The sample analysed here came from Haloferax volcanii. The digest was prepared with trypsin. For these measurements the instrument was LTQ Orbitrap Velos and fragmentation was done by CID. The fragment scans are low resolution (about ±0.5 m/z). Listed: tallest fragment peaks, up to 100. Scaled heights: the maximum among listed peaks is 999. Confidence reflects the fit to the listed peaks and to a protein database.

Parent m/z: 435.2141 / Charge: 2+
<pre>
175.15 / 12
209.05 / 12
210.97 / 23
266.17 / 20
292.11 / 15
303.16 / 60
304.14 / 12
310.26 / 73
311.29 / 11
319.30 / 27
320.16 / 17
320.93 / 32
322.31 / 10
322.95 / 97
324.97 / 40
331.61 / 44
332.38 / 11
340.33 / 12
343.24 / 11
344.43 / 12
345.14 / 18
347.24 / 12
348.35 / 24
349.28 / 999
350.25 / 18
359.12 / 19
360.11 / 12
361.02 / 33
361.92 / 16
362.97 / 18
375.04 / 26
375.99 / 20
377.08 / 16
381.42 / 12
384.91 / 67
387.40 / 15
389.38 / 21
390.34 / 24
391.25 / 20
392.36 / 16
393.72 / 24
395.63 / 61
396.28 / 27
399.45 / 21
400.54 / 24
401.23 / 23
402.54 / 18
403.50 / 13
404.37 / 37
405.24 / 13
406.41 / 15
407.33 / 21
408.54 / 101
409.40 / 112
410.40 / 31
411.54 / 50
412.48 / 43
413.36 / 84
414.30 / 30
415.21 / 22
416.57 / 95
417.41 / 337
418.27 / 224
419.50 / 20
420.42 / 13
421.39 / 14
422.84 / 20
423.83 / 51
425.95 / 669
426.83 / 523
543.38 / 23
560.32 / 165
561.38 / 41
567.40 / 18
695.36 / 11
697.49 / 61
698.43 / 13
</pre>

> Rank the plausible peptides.
1. TAHQEGAR (confidence 98%)

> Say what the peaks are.
303.16 → y3
560.32 → y5
697.49 → y6
349.28 → y6++
310.26 → b3
543.38 → y5-NH3
425.95 → precursor-H2O++
561.38 → y5 13C
698.43 → y6 13C